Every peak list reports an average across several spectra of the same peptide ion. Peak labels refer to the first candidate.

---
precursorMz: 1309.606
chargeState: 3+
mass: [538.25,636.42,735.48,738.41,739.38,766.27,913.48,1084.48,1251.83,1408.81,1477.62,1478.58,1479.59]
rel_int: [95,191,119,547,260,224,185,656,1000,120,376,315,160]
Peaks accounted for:
| m/z | ion |
|---|---|
| 766.27 | y7 |
| 913.48 | y8 |
| 1084.48 | y10 |
| 1477.62 | y13 |
| 1251.83 | y23(2+) |
| 1408.81 | b13-NH3 |
| 1478.58 | y13 M+1 |
Matches:
* YLANQTPTPLNLVPPEDIADMGVDYDGNFVC[+57.0215]SGGMR (confidence 0.60)

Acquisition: Taxonomy: Escherichia coli. The method of fragmentation was HCD. Low-resolution MS/MS; allow 0.5 m/z on fragment masses.